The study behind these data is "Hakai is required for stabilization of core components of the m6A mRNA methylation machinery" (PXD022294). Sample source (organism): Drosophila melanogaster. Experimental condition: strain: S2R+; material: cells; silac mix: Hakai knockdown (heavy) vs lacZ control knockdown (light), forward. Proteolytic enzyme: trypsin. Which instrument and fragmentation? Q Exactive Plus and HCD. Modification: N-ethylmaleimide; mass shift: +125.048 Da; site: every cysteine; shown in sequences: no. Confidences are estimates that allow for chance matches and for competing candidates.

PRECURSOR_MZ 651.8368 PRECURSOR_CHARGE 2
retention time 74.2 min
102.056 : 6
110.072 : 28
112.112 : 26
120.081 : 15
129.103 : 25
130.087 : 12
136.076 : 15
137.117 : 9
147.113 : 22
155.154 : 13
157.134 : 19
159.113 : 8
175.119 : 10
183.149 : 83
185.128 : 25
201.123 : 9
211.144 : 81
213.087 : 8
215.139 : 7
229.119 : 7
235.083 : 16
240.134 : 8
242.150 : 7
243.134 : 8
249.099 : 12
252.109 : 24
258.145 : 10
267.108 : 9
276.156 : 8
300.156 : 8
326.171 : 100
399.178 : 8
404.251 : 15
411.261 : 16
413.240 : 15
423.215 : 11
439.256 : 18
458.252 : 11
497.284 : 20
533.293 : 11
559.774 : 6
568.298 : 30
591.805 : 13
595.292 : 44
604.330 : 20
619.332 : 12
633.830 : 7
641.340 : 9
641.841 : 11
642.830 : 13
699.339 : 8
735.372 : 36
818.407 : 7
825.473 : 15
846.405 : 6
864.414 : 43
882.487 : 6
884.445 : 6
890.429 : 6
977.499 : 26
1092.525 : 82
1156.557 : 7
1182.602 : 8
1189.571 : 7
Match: none found
Observed mass: 1301.659 Da